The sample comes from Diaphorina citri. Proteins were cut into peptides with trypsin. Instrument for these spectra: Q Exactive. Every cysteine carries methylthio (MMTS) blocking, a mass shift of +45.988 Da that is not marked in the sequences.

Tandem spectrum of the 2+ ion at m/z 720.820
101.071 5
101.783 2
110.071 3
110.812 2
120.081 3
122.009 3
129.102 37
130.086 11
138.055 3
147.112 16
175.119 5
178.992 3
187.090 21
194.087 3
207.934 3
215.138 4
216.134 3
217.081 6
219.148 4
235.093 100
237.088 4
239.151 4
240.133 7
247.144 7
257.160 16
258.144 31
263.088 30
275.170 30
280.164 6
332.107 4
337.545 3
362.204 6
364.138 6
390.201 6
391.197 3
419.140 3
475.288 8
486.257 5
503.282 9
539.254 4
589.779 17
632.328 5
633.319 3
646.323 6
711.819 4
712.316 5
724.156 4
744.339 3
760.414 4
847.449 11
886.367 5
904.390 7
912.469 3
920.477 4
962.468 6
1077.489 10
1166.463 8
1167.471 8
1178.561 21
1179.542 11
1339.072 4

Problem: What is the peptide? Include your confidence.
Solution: CLTDDSKELDQK [near certain, 99%]

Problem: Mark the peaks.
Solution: 235.093 [a2]; 129.102 [y1-H2O]; 258.144 [y2-NH3]; 275.170 [y2]; 263.088 [b2]; 1178.561 [y10]; 589.779 [y10 2+]; 257.160 [y2-H2O]; 147.112 [y1]; 847.449 [y7]; 130.086 [y1-NH3]; 1077.489 [y9]; 503.282 [y4]; 1167.471 [b10 isotope]; 1166.463 [b10]; 217.081 [int. TD]; 390.201 [y3]; 364.138 [b3]; 962.468 [y8]; 646.323 [y11 2+]; 486.257 [y4-NH3]; 101.071 [Q immonium]; 632.328 [y5]; 712.316 [precursor-NH3 2+]; 711.819 [precursor-H2O 2+]; 539.254 [y9 2+]; 760.414 [y6]; 215.138 [int. LT]; 332.107 [int. TDD]; 419.140 [int. TDDS]; 216.134 [int. SK]; 122.009 [a1]

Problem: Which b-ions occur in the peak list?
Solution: b2, b3 and b10.

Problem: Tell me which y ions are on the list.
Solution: y1, y2, y3, y4, y5, y6, y7, y8, y9, y10 and y11.

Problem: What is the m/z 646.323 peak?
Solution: m/z 646.323 = y11 2+; the last 11 residues (LTDDSKELDQK), charge 2+.